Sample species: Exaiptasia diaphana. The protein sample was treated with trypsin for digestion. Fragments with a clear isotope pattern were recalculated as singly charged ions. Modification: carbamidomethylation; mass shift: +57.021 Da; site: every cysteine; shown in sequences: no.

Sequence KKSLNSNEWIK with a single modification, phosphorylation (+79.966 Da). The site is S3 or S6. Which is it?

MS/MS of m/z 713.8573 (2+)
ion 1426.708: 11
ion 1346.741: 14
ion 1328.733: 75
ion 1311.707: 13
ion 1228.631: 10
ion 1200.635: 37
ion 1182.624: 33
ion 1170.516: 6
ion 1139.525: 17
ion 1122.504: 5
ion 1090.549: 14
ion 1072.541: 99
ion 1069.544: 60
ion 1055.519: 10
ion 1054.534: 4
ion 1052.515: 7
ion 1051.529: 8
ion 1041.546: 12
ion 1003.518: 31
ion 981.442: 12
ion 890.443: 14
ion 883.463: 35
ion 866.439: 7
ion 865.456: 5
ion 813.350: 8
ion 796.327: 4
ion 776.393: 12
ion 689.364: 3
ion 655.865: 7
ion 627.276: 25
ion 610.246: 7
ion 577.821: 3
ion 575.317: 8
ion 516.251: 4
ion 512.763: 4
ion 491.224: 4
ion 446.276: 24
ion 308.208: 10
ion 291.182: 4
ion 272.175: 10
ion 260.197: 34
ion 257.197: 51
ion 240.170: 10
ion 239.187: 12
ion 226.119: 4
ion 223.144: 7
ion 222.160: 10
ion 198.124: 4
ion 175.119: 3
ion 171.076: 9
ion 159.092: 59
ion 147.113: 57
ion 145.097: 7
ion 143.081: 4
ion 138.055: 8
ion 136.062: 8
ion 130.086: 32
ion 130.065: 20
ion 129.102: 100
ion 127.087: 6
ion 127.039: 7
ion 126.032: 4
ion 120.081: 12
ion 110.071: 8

y6 at 776.393, y7 at 890.443 and y8 at 1003.518 can be explained by S3 but not by S6. The residue carrying it is S3: KKS[Phospho]LNSNEWIK.

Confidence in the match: confident
Fragment annotation: y1-H2O = 129.102, y1-NH3 = 130.086, y1 = 147.113, imm(W) = 159.092, b2-H2O = 239.187, b2-NH3 = 240.170, b2 = 257.197, y2 = 260.197, y3 = 446.276, b8++ = 491.224, y4 = 575.317, y5 = 689.364, y6 = 776.393, b8-H3PO4 = 883.463, y7 = 890.443, b8 = 981.442, y8 = 1003.518, b9-H3PO4 = 1069.544, y9-H3PO4 = 1072.541, y9 = 1170.516, b10-H3PO4 = 1182.624, y10-H3PO4 = 1200.635, precursor = 1426.708